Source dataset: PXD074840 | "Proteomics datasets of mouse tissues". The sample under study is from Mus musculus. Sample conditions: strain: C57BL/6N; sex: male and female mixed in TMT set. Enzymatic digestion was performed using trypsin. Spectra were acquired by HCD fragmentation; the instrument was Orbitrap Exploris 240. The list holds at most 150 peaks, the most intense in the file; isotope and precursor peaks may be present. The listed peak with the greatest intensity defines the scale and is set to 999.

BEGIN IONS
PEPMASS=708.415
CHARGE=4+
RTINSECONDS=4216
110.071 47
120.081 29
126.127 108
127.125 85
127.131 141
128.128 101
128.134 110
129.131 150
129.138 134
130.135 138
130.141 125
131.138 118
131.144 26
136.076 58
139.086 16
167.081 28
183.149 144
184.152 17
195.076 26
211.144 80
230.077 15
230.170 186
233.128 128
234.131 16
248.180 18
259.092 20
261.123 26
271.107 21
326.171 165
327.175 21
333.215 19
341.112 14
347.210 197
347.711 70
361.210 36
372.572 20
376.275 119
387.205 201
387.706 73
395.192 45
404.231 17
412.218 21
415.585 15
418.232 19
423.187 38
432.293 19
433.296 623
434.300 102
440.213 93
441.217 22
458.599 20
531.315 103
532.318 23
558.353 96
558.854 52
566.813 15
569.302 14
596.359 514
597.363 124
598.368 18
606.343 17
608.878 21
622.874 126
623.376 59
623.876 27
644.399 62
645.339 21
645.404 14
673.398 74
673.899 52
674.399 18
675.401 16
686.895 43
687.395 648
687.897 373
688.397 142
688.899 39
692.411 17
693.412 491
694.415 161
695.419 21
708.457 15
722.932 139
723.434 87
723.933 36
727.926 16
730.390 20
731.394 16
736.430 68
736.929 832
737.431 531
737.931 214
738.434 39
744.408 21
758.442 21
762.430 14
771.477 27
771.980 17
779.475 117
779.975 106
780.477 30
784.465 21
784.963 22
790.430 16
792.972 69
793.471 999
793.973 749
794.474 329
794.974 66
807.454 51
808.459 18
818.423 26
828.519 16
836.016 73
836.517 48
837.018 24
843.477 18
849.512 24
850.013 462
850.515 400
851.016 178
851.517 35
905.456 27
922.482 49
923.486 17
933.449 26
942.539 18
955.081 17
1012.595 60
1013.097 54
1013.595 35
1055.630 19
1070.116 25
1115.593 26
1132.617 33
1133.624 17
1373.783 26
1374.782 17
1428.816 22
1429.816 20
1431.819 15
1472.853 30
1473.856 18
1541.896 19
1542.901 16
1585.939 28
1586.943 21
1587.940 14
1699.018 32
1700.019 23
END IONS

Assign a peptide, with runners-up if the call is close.
[+229.1629]-MGLINK[+229.1629]EEVLLPLDNPYGK[+229.1629]
Assignment confidence: high, 99%

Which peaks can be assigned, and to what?
* 126.13 = reporter
* 127.13 = reporter
* 127.13 = reporter
* 128.13 = reporter
* 128.13 = reporter
* 129.13 = reporter
* 129.14 = reporter
* 130.14 = reporter
* 130.14 = reporter
* 131.14 = reporter
* 131.14 = reporter
* 136.08 = Imm-Y
* 183.15 = internal LP-CO
* 184.15 = internal LP-CO isotope
* 211.14 = internal LP
* 230.08 = internal DN
* 230.17 = intact tag
* 233.13 = internal PY-CO
* 234.13 = internal PY-CO isotope
* 259.09 = internal EE
* 261.12 = internal PY
* 326.17 = internal PLD
* 327.18 = internal PLD isotope
* 333.22 = a1
* 347.21 = y4++
* 347.71 = y4++ isotope
* 361.21 = b1
* 376.28 = y1
* 404.23 = y5++
* 418.23 = b2
* 433.30 = y2
* 434.30 = y2 isotope
* 440.21 = internal PLDN
* 441.22 = internal PLDN isotope
* 531.32 = b3
* 532.32 = b3 isotope
* 558.35 = b6++
* 558.85 = b6++ isotope
* 566.81 = y8++
* 596.36 = y3
* 597.36 = y3 isotope
* 598.37 = y3 2nd isotope
* 622.87 = b7++
* 623.38 = b7++ isotope
* 623.88 = b7++ 2nd isotope
* 644.40 = b4
* 645.40 = b4 isotope
* 675.40 = y4-H2O
* 687.40 = b8++
* 687.90 = b8++ isotope
* 688.40 = b8++ 2nd isotope
* 688.90 = b8++ 3rd isotope
* 693.41 = y4
* 694.42 = y4 isotope
* 695.42 = y4 2nd isotope
* 727.93 = b9-H2O++
* 730.39 = internal NK[+229.1629]EE
* 731.39 = internal NK[+229.1629]EE isotope
* 736.93 = b9++
* 737.43 = b9++ isotope
* 737.93 = b9++ 2nd isotope
* 738.43 = b9++ 3rd isotope
* 758.44 = b5
* 784.47 = b10-H2O++
* 784.96 = b10-H2O++ isotope
* 790.43 = y5-NH3
* 793.47 = b10++
* 793.97 = b10++ isotope
* 794.47 = b10++ 2nd isotope
* 794.97 = b10++ 3rd isotope
* 807.45 = y5
* 808.46 = y5 isotope
* 850.01 = b11++
* 850.52 = b11++ isotope
* 851.02 = b11++ 2nd isotope
* 851.52 = b11++ 3rd isotope
* 905.46 = y6-NH3
* 922.48 = y6
* 923.49 = y6 isotope
* 955.08 = b13++
* 1012.60 = b14++
* 1013.10 = b14++ isotope
* 1013.60 = b14++ 2nd isotope
* 1115.59 = y8-NH3
* 1132.62 = y8
* 1133.62 = y8 isotope
* 1373.78 = b8
* 1374.78 = b8 isotope
* 1472.85 = b9
* 1473.86 = b9 isotope
* 1585.94 = b10
* 1586.94 = b10 isotope
* 1587.94 = b10 2nd isotope
* 1699.02 = b11
* 1700.02 = b11 isotope

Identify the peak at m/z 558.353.
m/z 558.353 = b6++; the first 6 residues (MGLINK), charge 2+.

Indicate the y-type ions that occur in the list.
y1, y2, y3, y4, y5, y6 and y8.